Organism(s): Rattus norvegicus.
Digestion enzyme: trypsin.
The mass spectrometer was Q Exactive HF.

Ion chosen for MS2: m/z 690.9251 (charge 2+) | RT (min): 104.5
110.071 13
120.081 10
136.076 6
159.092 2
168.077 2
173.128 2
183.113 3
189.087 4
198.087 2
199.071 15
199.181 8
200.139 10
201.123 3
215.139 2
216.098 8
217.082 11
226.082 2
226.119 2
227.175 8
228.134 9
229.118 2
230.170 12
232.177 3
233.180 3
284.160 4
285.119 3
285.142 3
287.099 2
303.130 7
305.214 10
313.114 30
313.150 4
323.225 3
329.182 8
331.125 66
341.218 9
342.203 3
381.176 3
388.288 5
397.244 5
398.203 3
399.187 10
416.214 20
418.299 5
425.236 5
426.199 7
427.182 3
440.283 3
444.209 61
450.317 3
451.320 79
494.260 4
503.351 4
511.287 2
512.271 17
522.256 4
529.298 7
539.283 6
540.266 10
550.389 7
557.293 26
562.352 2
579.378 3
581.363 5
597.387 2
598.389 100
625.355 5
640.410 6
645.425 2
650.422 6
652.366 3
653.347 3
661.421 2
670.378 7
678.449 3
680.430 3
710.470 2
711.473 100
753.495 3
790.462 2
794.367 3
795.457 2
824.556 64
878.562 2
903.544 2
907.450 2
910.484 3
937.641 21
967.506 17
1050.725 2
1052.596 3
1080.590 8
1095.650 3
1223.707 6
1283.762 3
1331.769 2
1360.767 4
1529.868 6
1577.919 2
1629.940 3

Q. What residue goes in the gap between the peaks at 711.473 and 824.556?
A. Spacing 113.083 -> leucine or isoleucine (L/I), residue mass 113.084.

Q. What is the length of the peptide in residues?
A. The peptide is 9 residues long.

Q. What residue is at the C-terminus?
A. Lysine, K.

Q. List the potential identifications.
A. DTNLLILFK[TMTpro]
P(correct): 99%

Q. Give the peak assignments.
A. 451.320: y1, 598.389: y2, 711.473: y3, 824.556: y4, 937.641: y5, 1050.725: y6, 217.082: b2, 331.125: b3, 444.209: b4, 557.293: b5, 670.378: b6, 581.363: y2-NH3, 199.071: b2-H2O, 313.114: b3-H2O, 426.199: b4-H2O, 427.182: b4-NH3, 539.283: b5-H2O, 540.266: b5-NH3, 652.366: b6-H2O, 653.347: b6-NH3, 189.087: a2, 303.130: a3, 416.214: a4, 529.298: a5, 198.087: int. TN-H2O, 199.181: int. LL-CO, 200.139: int. NL-CO, 216.098: int. TN, 227.175: int. LL, 228.134: int. NL, 329.182: int. TNL, 341.218: int. NLL, 120.081: imm(F), 305.214: cleaved tag

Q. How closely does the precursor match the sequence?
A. Expected m/z 690.9247; deviation +0.5 ppm.

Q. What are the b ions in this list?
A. b2, b3, b4, b5 and b6.

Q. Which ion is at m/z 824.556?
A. m/z 824.556 represents y4, namely the last 4 residues (ILFK), charge 1+.